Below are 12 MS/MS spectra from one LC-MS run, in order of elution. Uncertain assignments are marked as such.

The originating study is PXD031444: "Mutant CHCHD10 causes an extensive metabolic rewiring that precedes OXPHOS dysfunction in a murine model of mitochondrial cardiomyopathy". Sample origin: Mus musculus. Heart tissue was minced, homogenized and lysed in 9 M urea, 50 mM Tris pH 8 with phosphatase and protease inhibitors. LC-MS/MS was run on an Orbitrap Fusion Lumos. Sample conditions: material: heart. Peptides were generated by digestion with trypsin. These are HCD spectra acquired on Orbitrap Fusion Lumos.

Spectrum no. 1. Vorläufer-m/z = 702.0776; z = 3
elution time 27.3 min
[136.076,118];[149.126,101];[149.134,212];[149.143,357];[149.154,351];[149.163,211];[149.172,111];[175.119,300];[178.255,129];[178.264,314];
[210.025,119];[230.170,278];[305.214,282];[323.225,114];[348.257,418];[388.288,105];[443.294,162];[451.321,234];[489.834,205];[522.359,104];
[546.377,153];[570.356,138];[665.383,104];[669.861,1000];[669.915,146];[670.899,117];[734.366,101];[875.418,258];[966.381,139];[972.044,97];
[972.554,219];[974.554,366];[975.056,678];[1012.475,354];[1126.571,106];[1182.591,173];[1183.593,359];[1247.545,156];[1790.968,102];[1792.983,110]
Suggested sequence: [TMTpro]-QK[TMTpro]LIHGGNEETLR as its M+1 isotope (70%)
Observed mass: 2103.211 Da (M+1 peak)
Labelled peaks: 175.119 y1, 305.214 whole tag, 489.834 b3^2+, 546.377 b4^2+, 875.418 y8, 1012.475 y9

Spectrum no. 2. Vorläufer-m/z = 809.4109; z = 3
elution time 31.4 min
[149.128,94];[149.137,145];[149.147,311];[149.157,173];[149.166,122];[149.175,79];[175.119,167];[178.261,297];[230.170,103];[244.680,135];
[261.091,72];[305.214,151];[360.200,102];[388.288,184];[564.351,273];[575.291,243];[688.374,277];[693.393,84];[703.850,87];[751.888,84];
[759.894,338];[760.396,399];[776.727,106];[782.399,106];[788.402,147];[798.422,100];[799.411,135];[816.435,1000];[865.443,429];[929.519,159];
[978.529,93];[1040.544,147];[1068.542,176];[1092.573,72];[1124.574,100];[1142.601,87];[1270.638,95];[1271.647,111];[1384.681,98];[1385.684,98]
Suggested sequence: K[TMTpro]MEGDLNEM[Oxidation]EIQLSQANR (90%)
Molecular formula: C93[13C]7H169N27[15N]2O36S2; Share of listed intensity explained: 54%; Observed mass: 2425.211 Da
Labelled peaks: 175.119 y1, 261.091 internal ME, 305.214 whole tag, 360.200 y3, 564.351 b2, 575.291 y5, 688.374 y6, 693.393 b3, 798.422 y7-18, 799.411 y7-17, 816.435 y7, 865.443 b5, 929.519 y8, 978.529 b6, 1040.544 y9-18, 1092.573 b7, 1270.638 y11-64, 1271.647 y11-64 isotope, 1384.681 y12-64, 1385.684 y12-64 isotope

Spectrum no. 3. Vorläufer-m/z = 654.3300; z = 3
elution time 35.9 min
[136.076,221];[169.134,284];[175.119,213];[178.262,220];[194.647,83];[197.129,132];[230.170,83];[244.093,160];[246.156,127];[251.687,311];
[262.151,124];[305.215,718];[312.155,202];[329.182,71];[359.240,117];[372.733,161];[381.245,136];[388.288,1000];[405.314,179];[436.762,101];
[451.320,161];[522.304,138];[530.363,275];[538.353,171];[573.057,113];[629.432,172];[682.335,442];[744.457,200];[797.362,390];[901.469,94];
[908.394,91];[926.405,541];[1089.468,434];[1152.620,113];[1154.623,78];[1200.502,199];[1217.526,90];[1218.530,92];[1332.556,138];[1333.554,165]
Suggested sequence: K[TMTpro]PVDQYEDC[Carbamidomethyl]YLAR (95%); [TMTpro]-KPVDQYEDC[Carbamidomethyl]YLAR (5%)
Positional isomers that this scan does not fully resolve.
Molecular formula: C80[13C]7H134N20[15N]2O27S; Share of listed intensity explained: 68%; Source protein: Serotransferrin (Tf, Q921I1); Location: 252-264; Taxon: Mus musculus; Observed mass: 1959.968 Da
Labelled peaks, assuming the first: 136.076 imm Y, 169.134 internal PV-28, 175.119 y1, 197.129 internal PV, 244.093 internal DQ, 246.156 y2, 305.215 whole tag, 312.155 internal PVD, 359.240 y3, 372.733 b4^2+, 405.314 a1, 436.762 b5^2+, 522.304 y4, 530.363 b2, 629.432 b3, 682.335 y5, 744.457 b4, 797.362 y6, 908.394 y7-18, 926.405 y7, 1089.468 y8, 1200.502 y9-17, 1217.526 y9, 1218.530 y9 isotope, 1332.556 y10, 1333.554 y10 isotope

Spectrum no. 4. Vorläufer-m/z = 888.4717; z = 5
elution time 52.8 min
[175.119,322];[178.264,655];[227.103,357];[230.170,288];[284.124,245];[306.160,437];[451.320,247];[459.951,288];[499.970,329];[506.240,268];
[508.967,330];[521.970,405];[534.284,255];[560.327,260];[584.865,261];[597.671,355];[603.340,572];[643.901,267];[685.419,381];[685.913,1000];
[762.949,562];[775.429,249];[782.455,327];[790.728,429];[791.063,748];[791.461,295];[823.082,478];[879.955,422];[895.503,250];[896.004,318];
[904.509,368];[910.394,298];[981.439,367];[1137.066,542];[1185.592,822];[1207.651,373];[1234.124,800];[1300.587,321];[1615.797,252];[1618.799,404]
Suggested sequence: [TMTpro]-K[TMTpro]TQTTTM[Oxidation]ATGPEVPPPWK[TMTpro]QEGYVASSTEAEMR as its M+1 isotope (80%); [TMTpro]-K[TMTpro]TQTTTMATGP[Oxidation]EVPPPWK[TMTpro]QEGYVASSTEAEMR as its M+1 isotope (5%)
Positional isomers that this scan does not fully resolve.
Source protein: Titin (Ttn, A2ASS6); Location: 328-359; Taxon: Mus musculus; Observed mass: 4437.322 Da (M+1 peak)
Labelled peaks, assuming the first: 175.119 y1, 284.124 internal GPE, 306.160 y2, 506.240 y4, 584.865 b5^2+, 790.728 y18^3+, 791.063 y18^3+ isotope, 823.082 y19^3+, 910.394 y8, 981.439 y9, 1137.066 y17^2+, 1185.592 y18^2+, 1234.124 y19^2+, 1300.587 y12

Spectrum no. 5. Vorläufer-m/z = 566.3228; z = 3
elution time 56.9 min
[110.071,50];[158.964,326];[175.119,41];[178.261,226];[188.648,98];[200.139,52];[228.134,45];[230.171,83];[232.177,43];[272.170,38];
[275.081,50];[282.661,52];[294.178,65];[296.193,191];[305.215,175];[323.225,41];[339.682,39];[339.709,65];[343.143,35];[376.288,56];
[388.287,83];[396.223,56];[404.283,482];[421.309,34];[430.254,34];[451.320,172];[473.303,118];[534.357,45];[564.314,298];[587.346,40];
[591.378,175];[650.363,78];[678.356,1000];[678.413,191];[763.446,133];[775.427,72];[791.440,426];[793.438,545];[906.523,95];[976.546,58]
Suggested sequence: [TMTpro]-VC[Carbamidomethyl]NLIDSGT[Dehydrated]K[TMTpro] (90%)
Molecular formula: C61[13C]14H127N15[15N]4O22S; Share of listed intensity explained: 74%; Source protein: Methylmalonate-semialdehyde/malonate-semialdehyde dehydrogenase [acylating], mitochondrial (Aldh6a1, Q9EQ20); Location: 367-376; Taxon: Mus musculus; Observed mass: 1695.947 Da
Labelled peaks: 200.139 internal NL-28, 228.134 internal NL, 275.081 internal C[Carbamidomethyl]N, 296.193 y3^2+, 305.215 whole tag, 339.709 y4^2+, 376.288 a1, 404.283 b1, 451.320 y1, 534.357 y2, 564.314 b2, 591.378 y3, 650.363 a3, 678.356 b3, 678.413 y4, 763.446 a4, 775.427 y5-18, 791.440 b4, 793.438 y5, 906.523 y6

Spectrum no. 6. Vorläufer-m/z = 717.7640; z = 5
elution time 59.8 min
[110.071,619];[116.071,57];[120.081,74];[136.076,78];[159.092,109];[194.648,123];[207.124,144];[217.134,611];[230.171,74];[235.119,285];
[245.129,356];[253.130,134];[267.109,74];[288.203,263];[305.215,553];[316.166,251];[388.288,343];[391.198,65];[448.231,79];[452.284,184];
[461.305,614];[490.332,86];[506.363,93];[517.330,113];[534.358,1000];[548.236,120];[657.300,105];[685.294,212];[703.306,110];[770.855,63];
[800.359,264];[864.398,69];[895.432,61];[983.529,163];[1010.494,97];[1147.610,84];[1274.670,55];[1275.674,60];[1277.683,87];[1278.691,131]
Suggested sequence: TK[TMTpro]PFAWGDGNHTLFHNPHVNPLPTGYEHP (60%)
Observed mass: 3583.784 Da
Labelled peaks: 110.071 imm H, 116.071 y1, 120.081 imm F, 136.076 imm Y, 159.092 imm W, 235.119 y2-18, 253.130 y2, 305.215 whole tag, 316.166 internal PFA, 448.231 internal NPHV, 506.363 a2, 517.330 b2-17, 534.358 b2, 548.236 internal PTGYE, 685.294 y6-18, 703.306 y6, 800.359 y7, 895.432 y8-18, 1010.494 y9

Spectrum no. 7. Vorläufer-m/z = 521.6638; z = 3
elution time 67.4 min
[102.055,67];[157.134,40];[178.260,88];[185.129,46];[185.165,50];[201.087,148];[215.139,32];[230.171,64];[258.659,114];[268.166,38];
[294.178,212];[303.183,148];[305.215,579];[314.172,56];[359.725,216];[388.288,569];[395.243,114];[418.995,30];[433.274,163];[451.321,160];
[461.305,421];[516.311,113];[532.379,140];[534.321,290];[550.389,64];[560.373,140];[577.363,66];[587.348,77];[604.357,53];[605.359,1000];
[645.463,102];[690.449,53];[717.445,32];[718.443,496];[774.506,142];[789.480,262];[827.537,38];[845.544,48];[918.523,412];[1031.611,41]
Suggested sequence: not identified
Observed mass: 1561.970 Da

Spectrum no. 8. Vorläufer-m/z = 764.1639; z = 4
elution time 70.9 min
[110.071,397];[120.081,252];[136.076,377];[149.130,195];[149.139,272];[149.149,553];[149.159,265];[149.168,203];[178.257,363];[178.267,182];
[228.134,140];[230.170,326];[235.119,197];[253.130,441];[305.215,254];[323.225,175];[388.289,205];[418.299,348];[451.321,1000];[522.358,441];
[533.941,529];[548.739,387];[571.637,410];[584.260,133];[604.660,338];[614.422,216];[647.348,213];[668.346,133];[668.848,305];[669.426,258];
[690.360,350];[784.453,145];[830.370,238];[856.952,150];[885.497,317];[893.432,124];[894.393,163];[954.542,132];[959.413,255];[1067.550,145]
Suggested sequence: [TMTpro]-C[Carbamidomethyl]SYDEHAK[TMTpro]LVQEVTDFAK[TMTpro] as its M+1 isotope (99%)
Molecular formula: C117[13C]21H217N27[15N]6O41S; Share of listed intensity explained: 57%; Source protein: Albumin (Alb, P07724); Location: 58-75; Taxon: Mus musculus; Observed mass: 3052.626 Da (M+1 peak)
Labelled peaks: 110.071 imm H, 120.081 imm F, 136.076 imm Y, 228.134 internal VQ, 305.215 whole tag, 451.321 y1, 522.358 y2, 533.941 b8^3+, 548.739 b6^2+, 571.637 b9^3+, 584.260 b7^2+, 604.660 b10^3+, 647.348 b11^3+, 669.426 y3, 690.360 b12^3+, 784.453 y4, 830.370 b4, 856.952 b9^2+, 885.497 y5, 959.413 b5

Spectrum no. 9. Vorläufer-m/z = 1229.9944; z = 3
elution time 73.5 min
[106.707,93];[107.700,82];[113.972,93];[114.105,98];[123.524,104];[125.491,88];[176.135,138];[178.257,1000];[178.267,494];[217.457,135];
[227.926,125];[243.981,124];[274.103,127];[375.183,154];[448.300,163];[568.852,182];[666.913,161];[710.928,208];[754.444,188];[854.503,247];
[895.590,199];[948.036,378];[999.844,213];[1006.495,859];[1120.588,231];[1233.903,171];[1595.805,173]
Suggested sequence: [TMTpro]-SK[TMTpro]APGSPVSSLSADQASSSTLLPLNSGEFSR as its M+2 isotope (60%)
Observed mass: 3686.961 Da (M+2 peak)
Labelled peaks: 274.103 internal SAD, 448.300 b3^2+, 568.852 b6^2+, 666.913 b8^2+, 895.590 b3, 1006.495 y9

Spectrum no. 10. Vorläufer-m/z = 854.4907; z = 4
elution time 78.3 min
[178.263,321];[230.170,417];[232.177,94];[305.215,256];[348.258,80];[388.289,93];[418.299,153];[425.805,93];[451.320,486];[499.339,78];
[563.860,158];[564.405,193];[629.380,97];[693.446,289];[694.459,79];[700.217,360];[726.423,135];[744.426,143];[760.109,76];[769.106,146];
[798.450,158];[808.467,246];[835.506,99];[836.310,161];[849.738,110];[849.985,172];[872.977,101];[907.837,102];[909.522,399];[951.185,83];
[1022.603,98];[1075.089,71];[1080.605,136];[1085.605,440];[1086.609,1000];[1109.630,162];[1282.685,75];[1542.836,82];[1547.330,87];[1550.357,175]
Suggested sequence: [TMTpro]-LK[TMTpro]FEMTEQEK[TMTpro]QSITDELK[TMTpro] as its M+1 isotope (99%)
Molecular formula: C127[13C]28H257N27[15N]8O46S; Share of listed intensity explained: 51%; Source protein: Sarcolemmal membrane-associated protein (Slmap, Q3URD3); Location: 783-800; Taxon: Mus musculus; Observed mass: 3413.934 Da (M+1 peak)
Labelled peaks: 305.215 whole tag, 418.299 b1, 425.805 b2^2+, 451.320 y1, 499.339 b3^2+, 563.860 b4^2+, 564.405 y2, 629.380 b5^2+, 693.446 y3, 726.423 b10^3+, 744.426 b7^2+, 769.106 b11^3+, 808.467 y4, 835.506 y9^2+, 849.738 parent-18^4+, 849.985 parent-17^4+, 872.977 b9^2+, 907.837 b15^3+, 909.522 y5, 1022.603 y6, 1080.605 b10-17^2+, 1109.630 y7, 1282.685 y16^2+

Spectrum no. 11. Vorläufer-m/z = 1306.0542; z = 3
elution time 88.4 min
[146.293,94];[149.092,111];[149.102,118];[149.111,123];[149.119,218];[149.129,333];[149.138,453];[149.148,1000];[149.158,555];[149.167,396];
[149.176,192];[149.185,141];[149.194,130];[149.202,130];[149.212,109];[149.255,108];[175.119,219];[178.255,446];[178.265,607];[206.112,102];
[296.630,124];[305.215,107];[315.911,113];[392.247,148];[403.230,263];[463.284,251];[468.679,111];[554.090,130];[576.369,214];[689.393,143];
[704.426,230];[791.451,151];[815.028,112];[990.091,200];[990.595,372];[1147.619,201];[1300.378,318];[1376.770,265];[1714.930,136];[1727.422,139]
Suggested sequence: [TMTpro]-SALQSINEWASQTTDGK[TMTpro]LPEVTK[TMTpro]DVER as its M+1 isotope (90%)
Molecular formula: C152[13C]21H283N39[15N]6O56; Share of listed intensity explained: 28%; Source protein: Serpin H1 (Serpinh1, P19324); Location: 167-193; Taxon: Mus musculus; Observed mass: 3915.141 Da (M+1 peak)
Labelled peaks: 175.119 y1, 305.215 whole tag, 392.247 b1, 403.230 y3, 463.284 b2, 576.369 b3, 704.426 b4, 791.451 b5, 990.091 y12^2+, 990.595 y12^2+ isotope, 1147.619 b8, 1376.770 y9

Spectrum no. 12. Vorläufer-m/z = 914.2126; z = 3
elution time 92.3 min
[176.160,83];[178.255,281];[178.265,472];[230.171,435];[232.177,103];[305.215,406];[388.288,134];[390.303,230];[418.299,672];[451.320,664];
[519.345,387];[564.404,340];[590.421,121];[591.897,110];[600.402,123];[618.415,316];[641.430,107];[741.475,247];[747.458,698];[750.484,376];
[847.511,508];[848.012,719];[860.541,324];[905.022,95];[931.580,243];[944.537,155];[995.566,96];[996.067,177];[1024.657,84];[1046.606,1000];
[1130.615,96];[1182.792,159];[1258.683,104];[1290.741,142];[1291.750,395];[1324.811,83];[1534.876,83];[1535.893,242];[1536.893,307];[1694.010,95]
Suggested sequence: [TMTpro]-LTVELADPDAEVK[TMTpro]WLK[TMTpro] as its M+1 isotope (99%)
Molecular formula: C108[13C]21H210N22[15N]6O35; Share of listed intensity explained: 74%; Source protein: Myosin-binding protein C, cardiac-type (Mybpc3, O70468); Location: 379-394; Taxon: Mus musculus; Observed mass: 2739.616 Da (M+1 peak)
Labelled peaks: 305.215 whole tag, 390.303 a1, 418.299 b1, 451.320 y1, 519.345 b2, 564.404 y2, 590.421 a3, 591.897 y4^2+, 600.402 b3-18, 618.415 b3, 641.430 y5^2+, 741.475 y7^2+, 747.458 b4, 750.484 y3, 847.511 y9^2+, 848.012 y9^2+ isotope, 860.541 b5, 905.022 y10^2+, 931.580 b6, 944.537 internal PDAEVK[TMTpro], 995.566 b13^2+, 996.067 b13^2+ isotope, 1046.606 b7, 1182.792 y4, 1258.683 b9, 1694.010 y9